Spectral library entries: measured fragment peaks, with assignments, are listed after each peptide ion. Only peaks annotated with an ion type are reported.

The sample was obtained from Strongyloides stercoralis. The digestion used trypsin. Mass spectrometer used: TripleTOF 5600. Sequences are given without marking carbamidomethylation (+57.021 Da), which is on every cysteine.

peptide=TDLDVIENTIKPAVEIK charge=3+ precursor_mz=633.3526
189.089 -> 35 <a2>
217.085 -> 58 <b2>
260.201 -> 33 <y2>
328.188 -> 22 <int LDV>
330.165 -> 24 <b3>
427.181 -> 20 <b4-18>
445.196 -> 31 <b4>
544.258 -> 27 <b5>
638.397 -> 31 <y6-18>
656.388 -> 51 <y6>
677.890 -> 22 <y12(2+)>
776.447 -> 22 <y14-17(2+)>
784.489 -> 31 <y7>
841.505 -> 60 <y15(2+)>
1112.684 -> 26 <y10>
1241.717 -> 25 <y11>
1453.864 -> 77 <y13>
1568.896 -> 100 <y14>
P(correct): 99%

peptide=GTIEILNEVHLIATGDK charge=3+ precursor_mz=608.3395
110.071 -> 33 <immonium H>
131.082 -> 32 <a2>
254.152 -> 84 <b3-18>
319.164 -> 45 <y3>
401.196 -> 43 <b4>
420.212 -> 60 <y4>
491.246 -> 50 <y5>
514.291 -> 32 <b5>
604.336 -> 51 <y6>
717.410 -> 77 <y7>
767.923 -> 40 <y14-17(2+)>
854.485 -> 100 <y8>
1196.636 -> 46 <y11>
1422.774 -> 93 <y13>
P(correct): 99%